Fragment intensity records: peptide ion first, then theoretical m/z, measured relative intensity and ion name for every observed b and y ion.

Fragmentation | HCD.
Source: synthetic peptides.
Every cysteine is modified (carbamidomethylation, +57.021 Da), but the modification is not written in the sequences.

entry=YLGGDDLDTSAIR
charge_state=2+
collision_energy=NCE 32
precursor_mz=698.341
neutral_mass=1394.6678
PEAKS
{175.119, 7} <y(1)>
{277.155, 17} <b(2)>
{288.203, 2} <y(2)>
{334.176, 3} <b(3)>
{359.240, 3} <y(3)>
{446.272, 5} <y(4)>
{506.225, 1} <b(5)>
{547.320, 25} <y(5)>
{616.810, 2} <y(12)++>
{662.347, 20} <y(6)>
{775.431, 16} <y(7)>
{890.458, 15} <y(8)>
{1005.485, 6} <y(9)>
{1062.506, 12} <y(10)>
{1119.528, 100} <y(11)>
{1232.612, 6} <y(12)>
END

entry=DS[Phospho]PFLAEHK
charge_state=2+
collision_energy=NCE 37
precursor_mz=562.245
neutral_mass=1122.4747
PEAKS
{147.113, 34} <y(1)>
{283.033, 10} <b(2)>
{284.172, 99} <y(2)>
{372.706, 2} <y(6)++>
{413.214, 21} <y(3)>
{421.232, 16} <y(7)++>
{484.251, 84} <y(4)>
{527.154, 2} <b(4)>
{597.336, 100} <y(5)>
{744.404, 96} <y(6)>
{841.457, 17} <y(7)>
END

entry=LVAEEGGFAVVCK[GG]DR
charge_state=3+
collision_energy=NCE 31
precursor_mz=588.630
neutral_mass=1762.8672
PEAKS
{175.119, 11} <y(1)>
{213.160, 36} <b(2)>
{284.197, 6} <b(3)>
{290.146, 8} <y(2)>
{346.661, 4} <y(4)++>
{396.195, 12} <y(5)++>
{413.239, 2} <b(4)>
{445.729, 3} <y(6)++>
{481.248, 2} <y(7)++>
{532.284, 17} <y(3)>
{542.282, 1} <b(5)>
{554.782, 3} <y(8)++>
{583.293, 2} <y(9)++>
{611.803, 7} <y(10)++>
{656.325, 5} <b(7)>
{676.325, 9} <y(11)++>
{692.314, 85} <y(4)>
{740.846, 5} <y(12)++>
{776.365, 20} <y(13)++>
{791.383, 100} <y(5)>
{803.393, 8} <b(8)>
{825.899, 3} <y(14)++>
{874.430, 10} <b(9)>
{890.451, 46} <y(6)>
{961.488, 39} <y(7)>
{973.499, 3} <b(10)>
{1108.557, 10} <y(8)>
{1165.578, 7} <y(9)>
{1222.600, 12} <y(10)>
{1351.642, 5} <y(11)>
END

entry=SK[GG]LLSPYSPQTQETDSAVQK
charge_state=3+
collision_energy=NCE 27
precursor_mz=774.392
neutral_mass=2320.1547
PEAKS
{147.113, 5} <y(1)>
{275.171, 10} <y(2)>
{330.177, 8} <b(2)>
{370.719, 2} <b(6)++>
{374.240, 6} <y(3)>
{443.261, 14} <b(3)>
{445.277, 4} <y(4)>
{452.250, 2} <b(7)++>
{495.766, 4} <b(8)++>
{503.246, 2} <y(9)++>
{532.309, 10} <y(5)>
{553.770, 5} <y(10)++>
{556.345, 23} <b(4)>
{608.322, 5} <b(10)++>
{617.799, 2} <y(11)++>
{643.377, 41} <b(5)>
{647.336, 10} <y(6)>
{658.846, 4} <b(11)++>
{666.326, 100} <y(12)++>
{709.842, 22} <y(13)++>
{722.875, 1} <b(12)++>
{740.430, 3} <b(6)>
{748.384, 30} <y(7)>
{787.396, 2} <b(13)++>
{791.373, 2} <y(14)++>
{839.900, 44} <y(15)++>
{877.426, 40} <y(8)>
{883.416, 18} <y(16)++>
{903.493, 17} <b(7)>
{939.958, 2} <y(17)++>
{974.468, 1} <b(17)++>
{990.525, 50} <b(8)>
{996.500, 1} <y(18)++>
{1005.485, 18} <y(9)>
{1106.532, 31} <y(10)>
{1215.637, 8} <b(10)>
{1234.591, 4} <y(11)>
{1316.684, 3} <b(11)>
{1331.644, 17} <y(12)>
{1418.676, 4} <y(13)>
{1444.743, 1} <b(12)>
END

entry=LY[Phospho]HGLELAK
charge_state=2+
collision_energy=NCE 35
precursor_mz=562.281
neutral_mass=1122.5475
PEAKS
{147.113, 100} <y(1)>
{218.150, 39} <y(2)>
{331.234, 11} <y(3)>
{357.121, 30} <b(2)>
{384.224, 27} <y(7)++>
{460.277, 9} <y(4)>
{494.180, 21} <b(3)>
{505.739, 17} <y(8)++>
{573.361, 3} <y(5)>
{630.382, 30} <y(6)>
{664.285, 26} <b(5)>
{767.441, 27} <y(7)>
{793.328, 58} <b(6)>
{906.412, 17} <b(7)>
{1010.471, 3} <y(8)>
END

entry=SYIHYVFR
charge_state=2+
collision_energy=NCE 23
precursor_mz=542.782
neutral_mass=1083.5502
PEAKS
{175.119, 7} <y(1)>
{251.103, 53} <b(2)>
{322.187, 11} <y(2)>
{361.193, 95} <y(5)++>
{364.187, 14} <b(3)>
{417.735, 98} <y(6)++>
{421.256, 23} <y(3)>
{499.266, 12} <y(7)++>
{501.246, 33} <b(4)>
{584.319, 86} <y(4)>
{664.309, 14} <b(5)>
{721.378, 100} <y(5)>
{763.377, 9} <b(6)>
{834.462, 42} <y(6)>
END

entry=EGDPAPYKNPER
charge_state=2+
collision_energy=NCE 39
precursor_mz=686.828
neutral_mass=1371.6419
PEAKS
{175.119, 41} <y(1)>
{302.098, 8} <b(3)>
{399.151, 2} <b(4)>
{401.214, 19} <y(3)>
{403.711, 2} <y(6)++>
{452.238, 29} <y(7)++>
{470.188, 2} <b(5)>
{487.756, 6} <y(8)++>
{515.257, 18} <y(4)>
{536.283, 5} <y(9)++>
{643.352, 25} <y(5)>
{806.416, 20} <y(6)>
{903.468, 100} <y(7)>
{974.505, 13} <y(8)>
{1071.558, 14} <y(9)>
END

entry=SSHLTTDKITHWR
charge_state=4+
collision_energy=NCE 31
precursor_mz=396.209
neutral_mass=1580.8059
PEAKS
{175.071, 10} <b(2)>
{175.119, 45} <y(1)>
{249.632, 25} <y(3)++>
{280.833, 4} <y(6)+++>
{300.156, 23} <y(4)++>
{312.130, 27} <b(3)>
{319.175, 7} <y(7)+++>
{356.698, 17} <y(5)++>
{361.198, 75} <y(2)>
{386.540, 3} <y(9)+++>
{420.746, 26} <y(6)++>
{425.214, 10} <b(4)>
{469.921, 14} <y(11)+++>
{478.259, 28} <y(7)++>
{498.257, 44} <y(3)>
{498.932, 11} <y(12)+++>
{526.262, 8} <b(5)>
{528.783, 25} <y(8)++>
{579.307, 27} <y(9)++>
{599.305, 100} <y(4)>
{635.849, 10} <y(10)++>
{712.389, 34} <y(5)>
{840.484, 5} <y(6)>
{955.511, 6} <y(7)>
END

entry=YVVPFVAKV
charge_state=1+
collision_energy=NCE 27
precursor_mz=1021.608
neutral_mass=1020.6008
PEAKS
{246.181, 4} <y(2)>
{263.139, 7} <b(2)>
{317.218, 4} <y(3)>
{362.207, 7} <b(3)>
{416.287, 8} <y(4)>
{606.329, 17} <b(5)>
{660.408, 100} <y(6)>
{705.397, 24} <b(6)>
{759.476, 13} <y(7)>
{776.434, 20} <b(7)>
{904.529, 10} <b(8)>
END

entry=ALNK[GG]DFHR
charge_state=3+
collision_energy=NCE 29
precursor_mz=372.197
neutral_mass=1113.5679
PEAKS
{156.593, 9} <y(2)++>
{175.119, 67} <y(1)>
{185.128, 20} <b(2)>
{230.127, 22} <y(3)++>
{287.640, 3} <y(4)++>
{299.171, 7} <b(3)>
{312.178, 40} <y(2)>
{408.709, 35} <y(5)++>
{459.246, 52} <y(3)>
{465.731, 31} <y(6)++>
{522.273, 9} <y(7)++>
{574.273, 100} <y(4)>
{816.411, 26} <y(5)>
{930.454, 7} <y(6)>
END

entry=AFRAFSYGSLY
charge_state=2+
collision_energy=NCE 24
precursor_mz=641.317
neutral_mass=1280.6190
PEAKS
{182.081, 60} <y(1)>
{219.113, 3} <b(2)>
{295.165, 43} <y(2)>
{375.214, 6} <b(3)>
{382.197, 3} <y(3)>
{422.211, 2} <b(7)++>
{439.219, 4} <y(4)>
{446.251, 3} <b(4)>
{450.722, 3} <b(8)++>
{494.238, 25} <b(9)++>
{550.780, 13} <b(10)++>
{593.319, 18} <b(5)>
{602.282, 5} <y(5)>
{680.352, 11} <b(6)>
{689.314, 4} <y(6)>
{843.415, 18} <b(7)>
{900.436, 17} <b(8)>
{987.468, 100} <b(9)>
{1063.521, 3} <y(9)>
{1100.552, 62} <b(10)>
END

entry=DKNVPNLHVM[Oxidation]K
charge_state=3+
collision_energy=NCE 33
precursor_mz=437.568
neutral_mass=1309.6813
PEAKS
{147.113, 20} <y(1)>
{244.129, 31} <b(2)>
{265.641, 14} <y(4)++>
{277.650, 2} <b(5)++>
{294.148, 26} <y(2)>
{322.183, 7} <y(5)++>
{334.672, 1} <b(6)++>
{358.172, 24} <b(3)>
{379.205, 5} <y(6)++>
{393.217, 30} <y(3)>
{427.731, 100} <y(7)++>
{457.241, 28} <b(4)>
{459.743, 5} <b(8)++>
{477.266, 10} <y(8)++>
{509.277, 1} <b(9)++>
{530.276, 30} <y(4)>
{554.293, 5} <b(5)>
{643.360, 10} <y(5)>
{668.336, 8} <b(6)>
{757.403, 10} <y(6)>
{781.420, 3} <b(7)>
{854.455, 39} <y(7)>
END

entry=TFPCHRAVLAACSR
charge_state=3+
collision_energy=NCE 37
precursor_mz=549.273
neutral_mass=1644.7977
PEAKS
{175.119, 19} <y(1)>
{249.123, 4} <b(2)>
{262.151, 1} <y(2)>
{422.182, 2} <y(3)>
{493.219, 7} <y(4)>
{502.277, 2} <y(9)++>
{564.256, 14} <y(5)>
{570.806, 16} <y(10)++>
{650.822, 26} <y(11)++>
{677.340, 11} <y(6)>
{699.348, 100} <y(12)++>
{776.408, 2} <y(7)>
{847.445, 10} <y(8)>
END